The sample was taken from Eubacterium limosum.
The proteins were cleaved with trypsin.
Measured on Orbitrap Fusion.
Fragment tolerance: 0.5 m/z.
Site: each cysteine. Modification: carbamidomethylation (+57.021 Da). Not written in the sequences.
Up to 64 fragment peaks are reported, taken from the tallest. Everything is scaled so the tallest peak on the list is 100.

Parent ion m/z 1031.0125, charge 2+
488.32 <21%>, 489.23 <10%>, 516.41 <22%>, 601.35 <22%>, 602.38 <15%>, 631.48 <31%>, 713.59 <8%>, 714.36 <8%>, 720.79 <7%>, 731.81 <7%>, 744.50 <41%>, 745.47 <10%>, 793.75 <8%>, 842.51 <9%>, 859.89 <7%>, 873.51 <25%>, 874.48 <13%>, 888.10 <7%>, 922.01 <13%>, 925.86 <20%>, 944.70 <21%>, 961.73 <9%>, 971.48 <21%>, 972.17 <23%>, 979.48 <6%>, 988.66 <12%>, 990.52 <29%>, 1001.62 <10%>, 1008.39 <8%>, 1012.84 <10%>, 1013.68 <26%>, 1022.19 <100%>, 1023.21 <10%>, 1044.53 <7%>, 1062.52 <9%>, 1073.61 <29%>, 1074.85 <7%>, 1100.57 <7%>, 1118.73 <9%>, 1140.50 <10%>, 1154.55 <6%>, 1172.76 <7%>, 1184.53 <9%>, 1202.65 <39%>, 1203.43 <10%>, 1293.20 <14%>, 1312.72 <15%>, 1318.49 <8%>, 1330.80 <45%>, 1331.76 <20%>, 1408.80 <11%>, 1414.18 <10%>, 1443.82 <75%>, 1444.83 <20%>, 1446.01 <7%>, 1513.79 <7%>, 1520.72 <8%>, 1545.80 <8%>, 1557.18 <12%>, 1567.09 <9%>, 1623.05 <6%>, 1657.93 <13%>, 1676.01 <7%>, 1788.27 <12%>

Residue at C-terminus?
The residue is arginine (R).

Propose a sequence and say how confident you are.
- QTM[Oxidation]QILQEEAELDEIVR	99%

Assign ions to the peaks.
488.32 is b4-NH3; 516.41 is y4; 601.35 is b5-NH3; 631.48 is y5; 714.36 is b6-NH3; 744.50 is y6; 745.47 is y6 isotope; 842.51 is b7-NH3; 873.51 is y7; 874.48 is y7 isotope; 944.70 is y8; 971.48 is b8-NH3; 988.66 is b8; 1022.19 is parent-H2O++; 1073.61 is y9; 1100.57 is b9-NH3; 1202.65 is y10; 1312.72 is y11-H2O; 1330.80 is y11; 1331.76 is y11 isotope; 1443.82 is y12; 1444.83 is y12 isotope; 1545.80 is b13

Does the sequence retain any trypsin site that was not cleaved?
The peptide contains none.

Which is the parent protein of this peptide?
V-type ATP synthase alpha chain (ntpA, A0A6N3H0K0), residues 469 to 485; it is shared, with other genes numbering 1.

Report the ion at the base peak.
At m/z 1022.19: parent-H2O++, corresponding to the whole peptide after loss of water.